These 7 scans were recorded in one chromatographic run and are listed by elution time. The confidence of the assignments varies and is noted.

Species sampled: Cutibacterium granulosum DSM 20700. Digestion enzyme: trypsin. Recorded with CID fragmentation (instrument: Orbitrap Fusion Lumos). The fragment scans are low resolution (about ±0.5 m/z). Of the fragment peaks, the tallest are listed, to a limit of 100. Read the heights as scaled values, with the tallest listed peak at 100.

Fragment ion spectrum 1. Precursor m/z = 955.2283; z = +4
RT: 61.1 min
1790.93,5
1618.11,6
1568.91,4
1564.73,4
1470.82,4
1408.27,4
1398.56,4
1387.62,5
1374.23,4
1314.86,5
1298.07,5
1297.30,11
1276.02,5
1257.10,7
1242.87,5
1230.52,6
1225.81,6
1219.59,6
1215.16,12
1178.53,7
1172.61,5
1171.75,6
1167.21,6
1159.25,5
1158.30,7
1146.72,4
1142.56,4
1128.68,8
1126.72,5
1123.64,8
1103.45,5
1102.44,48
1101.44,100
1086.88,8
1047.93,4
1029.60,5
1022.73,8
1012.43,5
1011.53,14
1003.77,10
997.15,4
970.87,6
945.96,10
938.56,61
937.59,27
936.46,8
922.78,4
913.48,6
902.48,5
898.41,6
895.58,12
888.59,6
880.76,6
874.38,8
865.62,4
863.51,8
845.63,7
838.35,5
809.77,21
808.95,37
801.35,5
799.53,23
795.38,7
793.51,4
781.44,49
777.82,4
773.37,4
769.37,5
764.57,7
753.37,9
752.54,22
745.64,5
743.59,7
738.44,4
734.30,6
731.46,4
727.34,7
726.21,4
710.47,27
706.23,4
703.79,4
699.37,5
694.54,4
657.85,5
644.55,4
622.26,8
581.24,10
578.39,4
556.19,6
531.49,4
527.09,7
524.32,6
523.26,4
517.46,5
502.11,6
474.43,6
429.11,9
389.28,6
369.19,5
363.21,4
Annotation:
  622.26 b6+
  752.54 b13++
  808.95 b14++
  874.38 b8+
  1003.77 y18++
  1101.44 y20++
  1215.16 y22++
  1408.27 y25++
Candidate: NGVHTLDHEWAENLPVTFAAEVVDEPGN[Deamidated]HIPRPR
Est. probability: 60%
Other contenders: NGVHTLDHEWAENLPVTFAAEVVDEPGNHIPRPR picked at isotope +1, probability 5%
Either deamidation, or the instrument picked a heavier isotope.
Precursor neutral mass: 3816.884 Da

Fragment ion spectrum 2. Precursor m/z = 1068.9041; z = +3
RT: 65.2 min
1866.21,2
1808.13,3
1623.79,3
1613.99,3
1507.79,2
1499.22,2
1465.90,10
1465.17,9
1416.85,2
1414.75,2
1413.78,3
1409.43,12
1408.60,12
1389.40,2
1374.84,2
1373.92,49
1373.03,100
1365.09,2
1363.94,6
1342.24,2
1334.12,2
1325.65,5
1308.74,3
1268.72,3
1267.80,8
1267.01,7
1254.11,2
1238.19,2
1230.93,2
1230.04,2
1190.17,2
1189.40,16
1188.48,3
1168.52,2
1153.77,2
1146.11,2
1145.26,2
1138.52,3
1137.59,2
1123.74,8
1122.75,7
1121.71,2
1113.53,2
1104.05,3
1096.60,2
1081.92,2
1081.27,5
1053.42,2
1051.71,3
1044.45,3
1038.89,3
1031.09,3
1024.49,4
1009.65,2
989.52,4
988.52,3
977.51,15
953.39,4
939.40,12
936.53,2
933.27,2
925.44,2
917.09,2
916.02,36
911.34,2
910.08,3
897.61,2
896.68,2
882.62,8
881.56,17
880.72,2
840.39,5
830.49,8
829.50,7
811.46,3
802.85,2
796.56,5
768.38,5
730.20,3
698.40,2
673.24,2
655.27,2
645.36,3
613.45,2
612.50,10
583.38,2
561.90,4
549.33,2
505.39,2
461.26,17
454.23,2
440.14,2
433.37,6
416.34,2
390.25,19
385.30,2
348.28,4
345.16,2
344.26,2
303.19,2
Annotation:
  385.30 y3+
  390.25 b3+
  433.37 a4+
  461.26 b4+
  505.39 y9++
  561.90 y10++
  612.50 y5+
  613.45 y5+ isotope
  645.36 a6+
  796.56 y15++
  811.46 b8-H2O+
  829.50 b8+
  881.56 y8+
  882.62 y8+ isotope
  896.68 y17++
  939.40 y28+++
  988.52 y19++
  1009.65 y9+
  1081.27 y21++
  1122.75 y10+
  1238.19 y24++
  1308.74 y12+
  1373.03 y27++
  1408.60 y28++
  1413.78 b14+
  1414.75 b14+ isotope
  1465.17 y29++
  1613.99 b16+
Candidate: YIIAPDGVSQGQAILSGPEADIKPGN[Deamidated]NLPLR
Est. probability: 55%
Other contenders: YIIAPDGVSQGQAILSGPEADIKPGNN[Deamidated]LPLR, probability 45%
Too few site-determining ions to place the modification firmly.
Precursor neutral mass: 3203.690 Da

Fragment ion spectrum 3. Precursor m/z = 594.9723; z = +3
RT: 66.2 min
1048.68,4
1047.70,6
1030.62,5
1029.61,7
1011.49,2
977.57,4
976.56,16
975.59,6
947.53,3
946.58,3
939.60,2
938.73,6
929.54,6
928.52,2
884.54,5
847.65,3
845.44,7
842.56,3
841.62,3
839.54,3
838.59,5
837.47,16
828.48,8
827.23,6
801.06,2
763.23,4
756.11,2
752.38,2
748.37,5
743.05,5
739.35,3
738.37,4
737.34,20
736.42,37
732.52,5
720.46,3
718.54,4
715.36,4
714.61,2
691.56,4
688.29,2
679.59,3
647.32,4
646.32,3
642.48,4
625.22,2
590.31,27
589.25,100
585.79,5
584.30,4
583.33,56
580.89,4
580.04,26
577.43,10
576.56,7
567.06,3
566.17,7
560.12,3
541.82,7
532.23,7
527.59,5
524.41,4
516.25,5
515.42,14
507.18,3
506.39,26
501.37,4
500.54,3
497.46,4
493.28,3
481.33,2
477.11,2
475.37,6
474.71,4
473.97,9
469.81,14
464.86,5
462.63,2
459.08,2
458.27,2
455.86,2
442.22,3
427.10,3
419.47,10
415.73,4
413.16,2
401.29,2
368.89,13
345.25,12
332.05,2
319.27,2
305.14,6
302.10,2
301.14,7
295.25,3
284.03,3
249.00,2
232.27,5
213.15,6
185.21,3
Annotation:
  232.27 y2+
  345.25 y3+
  368.89 y6++
  419.47 y7++
  469.81 y8++
  473.97 b8++
  515.42 b9-H2O++
  732.52 b6+
  736.42 y6+
  737.34 y6+ isotope
  828.48 b7-NH3+
  837.47 y7+
  838.59 y7+ isotope
  845.44 b7+
  946.58 b8+
  1047.70 b9+
  1048.68 b9+ isotope
Candidate: EALRDFLTTFN[Deamidated]EIGR
Est. probability: 75%
Precursor neutral mass: 1781.895 Da

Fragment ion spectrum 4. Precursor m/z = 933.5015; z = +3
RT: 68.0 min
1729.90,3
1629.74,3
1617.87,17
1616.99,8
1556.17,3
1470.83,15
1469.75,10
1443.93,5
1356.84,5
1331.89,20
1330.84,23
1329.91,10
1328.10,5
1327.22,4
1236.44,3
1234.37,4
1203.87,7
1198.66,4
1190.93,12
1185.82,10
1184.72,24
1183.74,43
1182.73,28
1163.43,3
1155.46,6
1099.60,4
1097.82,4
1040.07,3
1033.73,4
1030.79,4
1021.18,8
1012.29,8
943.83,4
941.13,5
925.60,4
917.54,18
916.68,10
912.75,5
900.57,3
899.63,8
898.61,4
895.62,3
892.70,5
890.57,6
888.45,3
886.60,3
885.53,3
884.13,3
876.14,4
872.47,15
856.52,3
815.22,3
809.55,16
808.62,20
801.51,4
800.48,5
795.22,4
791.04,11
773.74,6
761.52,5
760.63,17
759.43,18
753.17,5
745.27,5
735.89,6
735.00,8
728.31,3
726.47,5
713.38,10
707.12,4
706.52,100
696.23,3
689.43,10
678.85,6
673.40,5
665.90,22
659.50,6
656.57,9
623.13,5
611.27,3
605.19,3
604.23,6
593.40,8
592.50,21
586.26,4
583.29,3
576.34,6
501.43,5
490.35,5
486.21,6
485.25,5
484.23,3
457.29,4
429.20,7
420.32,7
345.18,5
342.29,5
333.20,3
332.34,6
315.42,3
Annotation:
  420.32 y4+
  592.50 y13++
  665.90 y14++
  673.40 b6+
  713.38 y15-H2O++
  735.00 b14++
  808.62 b15++
  872.47 b8+
  885.53 b17++
  925.60 b9-H2O+
  1183.74 y13+
  1184.72 y13+ isotope
  1330.84 y14+
  1331.89 y14+ isotope
  1443.93 y15+
Candidate: GTTYHIAQANNALIFPGVGLGVIASN[Deamidated]AK
Est. probability: 60%
Precursor neutral mass: 2797.483 Da

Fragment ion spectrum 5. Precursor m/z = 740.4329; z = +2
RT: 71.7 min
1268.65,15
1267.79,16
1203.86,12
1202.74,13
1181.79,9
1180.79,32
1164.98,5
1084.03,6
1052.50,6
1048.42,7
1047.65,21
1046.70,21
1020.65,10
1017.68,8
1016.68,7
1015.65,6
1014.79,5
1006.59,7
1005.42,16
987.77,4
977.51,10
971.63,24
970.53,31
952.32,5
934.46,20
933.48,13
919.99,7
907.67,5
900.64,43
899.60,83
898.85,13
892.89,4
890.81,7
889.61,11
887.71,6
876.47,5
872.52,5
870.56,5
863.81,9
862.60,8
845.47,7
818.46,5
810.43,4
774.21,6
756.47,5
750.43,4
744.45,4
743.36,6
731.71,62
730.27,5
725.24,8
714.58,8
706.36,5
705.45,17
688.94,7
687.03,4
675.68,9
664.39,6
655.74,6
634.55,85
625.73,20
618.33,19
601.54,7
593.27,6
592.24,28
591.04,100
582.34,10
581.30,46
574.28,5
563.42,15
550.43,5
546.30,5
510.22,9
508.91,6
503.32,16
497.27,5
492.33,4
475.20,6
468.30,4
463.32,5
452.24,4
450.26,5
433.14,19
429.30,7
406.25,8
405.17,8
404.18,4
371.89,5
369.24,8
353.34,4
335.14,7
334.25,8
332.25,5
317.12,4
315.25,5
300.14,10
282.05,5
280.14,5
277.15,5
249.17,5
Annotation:
  282.05 b3-H2O+
  300.14 b3+
  317.12 y3+
  369.24 a4+
  492.33 b5-H2O+
  503.32 y4+
  510.22 b5+
  563.42 b6-H2O+
  581.30 b6+
  582.34 b6+ isotope
  591.04 y11++
  618.33 y5+
  634.55 y12++
  731.71 precursor-H2O++
  862.60 b9+
  899.60 y8+
  900.64 y8+ isotope
  970.53 y9+
  971.63 y9+ isotope
  977.51 b10+
  1180.79 y11+
  1181.79 y11+ isotope
  1202.74 b12-H2O+
  1203.86 b12-H2O+ isotope
  1267.79 y12+
  1268.65 y12+ isotope
Candidate: VLSPIAPLAN[Deamidated]WGLK
Est. probability: 99%
Backbone bonds with an ion: 7 of 13 | Precursor neutral mass: 1478.851 Da

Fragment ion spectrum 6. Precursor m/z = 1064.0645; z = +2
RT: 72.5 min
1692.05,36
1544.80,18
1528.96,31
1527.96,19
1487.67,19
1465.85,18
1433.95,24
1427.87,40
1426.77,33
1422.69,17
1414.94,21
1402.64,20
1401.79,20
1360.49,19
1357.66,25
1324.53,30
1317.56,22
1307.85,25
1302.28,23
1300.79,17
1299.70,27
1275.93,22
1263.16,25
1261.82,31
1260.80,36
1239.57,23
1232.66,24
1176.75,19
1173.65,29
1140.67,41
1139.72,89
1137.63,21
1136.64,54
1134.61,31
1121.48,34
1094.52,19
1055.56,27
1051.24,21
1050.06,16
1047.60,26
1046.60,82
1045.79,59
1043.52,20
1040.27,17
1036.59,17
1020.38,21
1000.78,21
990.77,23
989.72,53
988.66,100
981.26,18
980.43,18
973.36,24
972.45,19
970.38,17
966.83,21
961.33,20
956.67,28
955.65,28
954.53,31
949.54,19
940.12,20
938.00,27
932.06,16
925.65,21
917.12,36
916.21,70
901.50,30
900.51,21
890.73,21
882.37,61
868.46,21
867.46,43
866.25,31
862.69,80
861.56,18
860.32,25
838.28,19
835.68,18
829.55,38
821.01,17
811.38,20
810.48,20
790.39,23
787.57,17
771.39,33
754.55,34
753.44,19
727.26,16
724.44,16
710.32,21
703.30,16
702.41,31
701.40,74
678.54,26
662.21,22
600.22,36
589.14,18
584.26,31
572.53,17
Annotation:
  600.22 y5+
  701.40 b7+
  702.41 b7+ isotope
  771.39 b8-NH3+
  810.48 y7+
  867.46 y8+
  868.46 y8+ isotope
  954.53 y9+
  988.66 b10+
  989.72 b10+ isotope
  1045.79 b11+
  1139.72 y12+
  1140.67 y12+ isotope
  1173.65 b13+
  1260.80 b14+
  1261.82 b14+ isotope
  1299.70 b15-H2O+
  1300.79 b15-H2O+ isotope
  1317.56 b15+
  1414.94 b16+
  1426.77 y15+
  1527.96 b17+
Candidate: KAGMTLVSTVGGASGPLYGTLF
Est. probability: 90%
Backbone bonds with an ion: 8 of 21 | Precursor neutral mass: 2126.114 Da

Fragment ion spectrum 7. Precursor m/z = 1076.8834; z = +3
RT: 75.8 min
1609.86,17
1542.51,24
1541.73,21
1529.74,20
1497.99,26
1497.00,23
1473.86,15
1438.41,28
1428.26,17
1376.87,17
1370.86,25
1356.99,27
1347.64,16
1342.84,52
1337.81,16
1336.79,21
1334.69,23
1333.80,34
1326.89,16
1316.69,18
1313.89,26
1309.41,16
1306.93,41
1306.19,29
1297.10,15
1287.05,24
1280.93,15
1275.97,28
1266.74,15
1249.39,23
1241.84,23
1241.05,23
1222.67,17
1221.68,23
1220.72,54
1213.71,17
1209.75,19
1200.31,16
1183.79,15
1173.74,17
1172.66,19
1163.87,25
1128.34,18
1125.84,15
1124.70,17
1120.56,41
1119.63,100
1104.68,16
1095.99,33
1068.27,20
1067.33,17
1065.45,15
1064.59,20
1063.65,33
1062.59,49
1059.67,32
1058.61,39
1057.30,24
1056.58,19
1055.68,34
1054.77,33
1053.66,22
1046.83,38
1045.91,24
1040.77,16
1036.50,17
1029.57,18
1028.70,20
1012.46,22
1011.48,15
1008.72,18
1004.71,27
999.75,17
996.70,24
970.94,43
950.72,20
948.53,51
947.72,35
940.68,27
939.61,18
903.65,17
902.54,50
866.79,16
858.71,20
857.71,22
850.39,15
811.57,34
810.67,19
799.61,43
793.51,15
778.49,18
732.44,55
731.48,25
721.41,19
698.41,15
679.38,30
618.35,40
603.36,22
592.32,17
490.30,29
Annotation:
  490.30 y4+
  603.36 y5+
  732.44 y6+
  799.61 b8+
  857.71 b16-H2O++
  866.79 b16++
  902.54 y8+
  903.65 y8+ isotope
  1004.71 b18++
  1062.59 y9+
  1063.65 y9+ isotope
  1119.63 y10+
  1120.56 y10+ isotope
  1163.87 b21++
  1213.71 b12+
  1220.72 y11+
  1221.68 y11+ isotope
  1316.69 y12-NH3+
  1333.80 y12+
  1334.69 y12+ isotope
  1376.87 b13+
  1609.86 y14+
Candidate: FVLSAGHSSLTLYNQLYLTGC[Carbamidomethyl]GLELDDLK picked at isotope +1
Est. probability: 45%
Other contenders: FVLSAGHSSLTLYN[Deamidated]QLYLTGC[Carbamidomethyl]GLELDDLK, probability 20%; FVLSAGHSSLTLYNQ[Deamidated]LYLTGC[Carbamidomethyl]GLELDDLK, probability 20%
Precursor neutral mass: 3227.628 Da (M+1 peak)